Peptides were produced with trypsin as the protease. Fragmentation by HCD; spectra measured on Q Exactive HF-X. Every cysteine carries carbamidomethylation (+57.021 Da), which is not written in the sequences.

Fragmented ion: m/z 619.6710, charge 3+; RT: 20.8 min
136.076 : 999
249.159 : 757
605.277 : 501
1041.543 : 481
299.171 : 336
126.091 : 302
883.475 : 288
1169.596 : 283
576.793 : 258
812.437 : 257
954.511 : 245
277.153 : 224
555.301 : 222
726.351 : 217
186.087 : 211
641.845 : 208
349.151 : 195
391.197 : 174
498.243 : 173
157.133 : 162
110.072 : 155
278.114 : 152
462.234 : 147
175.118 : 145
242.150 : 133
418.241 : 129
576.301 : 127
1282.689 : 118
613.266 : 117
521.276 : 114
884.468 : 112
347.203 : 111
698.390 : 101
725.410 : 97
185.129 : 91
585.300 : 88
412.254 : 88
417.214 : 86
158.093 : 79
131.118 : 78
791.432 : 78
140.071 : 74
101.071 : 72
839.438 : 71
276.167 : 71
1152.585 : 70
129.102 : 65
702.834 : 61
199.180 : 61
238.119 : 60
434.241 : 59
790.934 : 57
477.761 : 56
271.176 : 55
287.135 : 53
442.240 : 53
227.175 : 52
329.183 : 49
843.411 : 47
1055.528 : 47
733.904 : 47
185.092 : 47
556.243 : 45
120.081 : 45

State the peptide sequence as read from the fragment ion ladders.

Given a precursor m/z of 619.6710 and a charge of 3+, the neutral mass equals 1855.991 Da.

Series: y; read from: C-terminus; start: water plus a proton (19.018):
y1 175.118: +156.100 = R
y2 276.167: +101.049 = T
y3 347.203: +71.036 = A
y4 418.241: +71.038 = A
y5 555.301: +137.060 = H
y(n) 725.410: +170.109 = possibly A + V, or G + L/I (order not shown)
y(n) 812.437: +87.027 = S
y(n) 883.475: +71.038 = A
y(n) 954.511: +71.036 = A
y(n) 1041.543: +87.032 = S
y(n) 1169.596: +128.053 = Q
y(n) 1282.689: +113.093 = L/I
Spacing between the final y ion and MH+: 574.31 = a stretch of undetermined residues

In the b series, reading runs from the N-terminus and begins at a proton (1.007):
b2 277.153: +276.146 = possibly L/I + Y (order not shown)
b3 391.197: +114.044 = N
b4 462.234: +71.037 = A

From b 462.234, y 1282.689 and the neutral mass: 113.08 = L/I

Together the steps give (276.146 Da)NALLQSAAS(170.109 Da)HAATR, with each open stretch written as its mass. Mass does not tell L from I, so L stands for either.

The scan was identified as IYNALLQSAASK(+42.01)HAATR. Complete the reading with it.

- IY: calculated 276.147, observed 276.146
- K(+42.01): calculated 170.106, observed 170.109
Whole peptide: calculated 1855.990 Da, measured 1855.991.

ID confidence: 99%
Fragment matches: 101.071: immonium Q; 110.072: immonium H; 126.091: immonium K(ac)-17; 136.076: immonium Y; 157.133: int(AL-28); 158.093: y1-17; 175.118: y1; 185.129: int(AL); 186.087: int(NA); 199.180: int(LL-28); 227.175: int(LL); 242.150: int(LQ); 249.159: a2; 276.167: y2; 277.153: b2; 278.114: int(YN); 287.135: int(QSA); 299.171: int(NAL); 329.183: int(LQS); 347.203: y3; 349.151: int(YNA); 391.197: b3; 412.254: int(NALL); 418.241: y4; 434.241: a4; 442.240: y8(2+); 462.234: b4; 477.761: y9(2+); 521.276: y10(2+); 555.301: y5; 576.301: y11-18(2+); 576.793: y11-17(2+); 585.300: y11(2+); 641.845: y12(2+); 698.390: y13(2+); 725.410: y6; 733.904: y14(2+); 790.934: y15(2+); 791.432: b15(2+); 812.437: y7; 883.475: y8; 954.511: y9; 1041.543: y10; 1152.585: y11-17; 1169.596: y11; 1282.689: y12